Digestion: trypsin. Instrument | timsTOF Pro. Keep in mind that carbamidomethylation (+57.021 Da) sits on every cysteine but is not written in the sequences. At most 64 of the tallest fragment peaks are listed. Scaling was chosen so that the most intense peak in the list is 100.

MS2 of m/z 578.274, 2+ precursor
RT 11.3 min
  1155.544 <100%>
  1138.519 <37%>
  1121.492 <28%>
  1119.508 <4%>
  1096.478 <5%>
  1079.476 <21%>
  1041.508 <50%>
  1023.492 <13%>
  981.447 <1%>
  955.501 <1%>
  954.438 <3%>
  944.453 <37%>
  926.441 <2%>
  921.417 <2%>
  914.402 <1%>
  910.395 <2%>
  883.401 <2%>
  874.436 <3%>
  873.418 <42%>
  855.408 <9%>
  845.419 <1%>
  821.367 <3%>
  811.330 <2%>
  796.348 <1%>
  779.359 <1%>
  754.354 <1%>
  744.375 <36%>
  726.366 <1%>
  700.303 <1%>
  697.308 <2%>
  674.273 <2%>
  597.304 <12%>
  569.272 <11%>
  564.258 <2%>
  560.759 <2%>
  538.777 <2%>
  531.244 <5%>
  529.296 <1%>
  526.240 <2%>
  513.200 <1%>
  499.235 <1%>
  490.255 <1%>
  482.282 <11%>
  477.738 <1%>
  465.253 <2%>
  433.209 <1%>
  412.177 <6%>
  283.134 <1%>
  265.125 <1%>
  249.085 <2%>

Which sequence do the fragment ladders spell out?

For the precursor at m/z 578.274 in charge state 2+, the neutral mass is 1154.533 Da.

The y-ion series, read from the C-terminus, with a start of 19.018 (water plus a proton):
y(n) 482.282: +463.264 = a gap of unknown composition
y(n) 597.304: +115.022 = D
y(n) 744.375: +147.071 = F
y(n) 873.418: +129.043 = E
y(n) 944.453: +71.035 = A
y(n) 1041.508: +97.055 = P
End of the y ladder to MH+: 114.03 = N

The b series is read from the N-terminus and starts from a proton (1.007):
b(n) 283.134: +282.127 = a gap of unknown composition
b(n) 412.177: +129.043 = E
b(n) 674.273: +262.096 = possibly D + F, or M + M (order not shown)
b(n) 811.330: +137.057 = H
b(n) 910.395: +99.065 = V
b(n) 981.447: +71.052 = A
Delta mass, final b ion to full peptide (MH+ minus water): 156.08 = R

The spectrum is assigned to NPAEFDHVAR, calculated mass 1154.547 Da.

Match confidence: 0.99
What each peak is: b3-H2O = 265.125 | b3 = 283.134 | b4 = 412.177 | y4-NH3 = 465.253 | y4 = 482.282 | parent-H2O++ = 569.272 | y5 = 597.304 | b6 = 674.273 | y6-H2O = 726.366 | y6 = 744.375 | b7 = 811.330 | y7-H2O = 855.408 | y7 = 873.418 | b8 = 910.395 | y8-H2O = 926.441 | y8 = 944.453 | b9 = 981.447 | y9-H2O = 1023.492 | y9 = 1041.508 | parent = 1155.544